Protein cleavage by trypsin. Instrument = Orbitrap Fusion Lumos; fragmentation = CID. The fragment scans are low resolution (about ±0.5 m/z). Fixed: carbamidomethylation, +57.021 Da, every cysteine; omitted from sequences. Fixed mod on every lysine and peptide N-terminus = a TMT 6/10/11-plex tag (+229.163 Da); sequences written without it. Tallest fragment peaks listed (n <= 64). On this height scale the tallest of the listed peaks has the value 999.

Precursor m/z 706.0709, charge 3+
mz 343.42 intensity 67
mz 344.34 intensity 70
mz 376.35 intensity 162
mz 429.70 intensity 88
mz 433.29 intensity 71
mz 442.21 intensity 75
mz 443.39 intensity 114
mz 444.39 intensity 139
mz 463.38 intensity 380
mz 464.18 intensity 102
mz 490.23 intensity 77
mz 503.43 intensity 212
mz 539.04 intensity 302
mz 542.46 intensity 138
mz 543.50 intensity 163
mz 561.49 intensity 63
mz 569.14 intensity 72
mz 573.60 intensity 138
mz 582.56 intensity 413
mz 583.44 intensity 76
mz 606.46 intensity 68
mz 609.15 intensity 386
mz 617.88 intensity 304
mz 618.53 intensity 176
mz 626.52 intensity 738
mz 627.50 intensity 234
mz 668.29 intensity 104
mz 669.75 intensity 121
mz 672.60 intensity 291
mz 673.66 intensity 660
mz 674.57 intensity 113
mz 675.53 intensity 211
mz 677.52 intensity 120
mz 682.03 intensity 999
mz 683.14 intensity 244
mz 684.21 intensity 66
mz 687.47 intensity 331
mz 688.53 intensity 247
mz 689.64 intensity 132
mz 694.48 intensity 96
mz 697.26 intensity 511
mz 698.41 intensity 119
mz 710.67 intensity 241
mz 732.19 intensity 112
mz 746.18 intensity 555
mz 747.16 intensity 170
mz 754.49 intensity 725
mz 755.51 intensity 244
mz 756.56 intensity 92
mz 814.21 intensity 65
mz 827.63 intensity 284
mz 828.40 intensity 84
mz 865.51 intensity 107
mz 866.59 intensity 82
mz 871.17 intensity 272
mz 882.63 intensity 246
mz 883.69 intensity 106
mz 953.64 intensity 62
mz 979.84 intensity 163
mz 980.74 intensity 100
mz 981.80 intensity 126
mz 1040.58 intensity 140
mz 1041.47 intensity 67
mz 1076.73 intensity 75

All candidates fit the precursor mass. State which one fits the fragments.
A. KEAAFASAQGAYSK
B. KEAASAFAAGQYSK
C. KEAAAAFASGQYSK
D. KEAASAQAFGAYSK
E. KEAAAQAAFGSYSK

A, which is KEAAFASAQGAYSK.

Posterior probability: 0.99
Assignments:
y1	376.35
y2	463.38
y3	626.52
y4	697.26
y5	754.49
y6	882.63
y7	953.64
y8	1040.58
b5++	503.43
b6	1076.73
b6++	539.04
b7++	582.56
b8++	617.88
b9++	682.03
b10++	710.67
b11++	746.18
b12++	827.63
b13++	871.17
y6-NH3	865.51
b7-H2O++	573.60
b8-H2O++	609.15
y2 13C	464.18
y3 13C	627.50
y4 13C	698.41
y5 13C	755.51
y6 13C	883.69
y8 13C	1041.47